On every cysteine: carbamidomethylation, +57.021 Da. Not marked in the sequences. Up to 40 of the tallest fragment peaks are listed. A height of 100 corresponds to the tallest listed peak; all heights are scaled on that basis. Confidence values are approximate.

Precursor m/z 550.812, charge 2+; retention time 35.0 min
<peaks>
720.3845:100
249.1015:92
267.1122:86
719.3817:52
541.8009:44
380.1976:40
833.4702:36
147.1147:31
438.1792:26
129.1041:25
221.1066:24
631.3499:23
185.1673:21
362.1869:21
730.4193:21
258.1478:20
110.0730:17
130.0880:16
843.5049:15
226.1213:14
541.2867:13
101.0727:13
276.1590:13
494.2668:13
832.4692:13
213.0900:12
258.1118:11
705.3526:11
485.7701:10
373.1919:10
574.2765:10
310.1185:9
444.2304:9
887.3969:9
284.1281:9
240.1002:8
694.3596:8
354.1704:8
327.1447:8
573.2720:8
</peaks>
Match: QEIVNQIEK
Assignment confidence: 90%
Competing matches: -
Mods: none; Molecular formula: C47H81N13O17; Intensity explained: 28%; Cleavages seen: 5 of 8; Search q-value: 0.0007; Protein: 16S rRNA (Guanine(966)-N(2))-methyltransferase RsmD (rsmD, A0AAW8R9F4); Neutral mass: 1099.609 Da
Peak labels: 541.8009 parent-18^2, 147.1147 y1, 129.1041 y1-18, 631.3499 y5, 730.4193 y6, 258.1478 y2-18, 130.0880 y1-17, 843.5049 y7, 101.0727 a1, 276.1590 y2, 258.1118 b2, 240.1002 b2-18, 694.3596 b6-18, 354.1704 b3-17

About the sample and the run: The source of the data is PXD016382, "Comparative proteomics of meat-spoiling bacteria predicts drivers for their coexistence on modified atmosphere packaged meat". Sample details: material: bacterial cells; medium: meat simulation medium; time: exponential growth phase. The digestion used trypsin. Instrument = Q Exactive HF-X; fragmentation = HCD.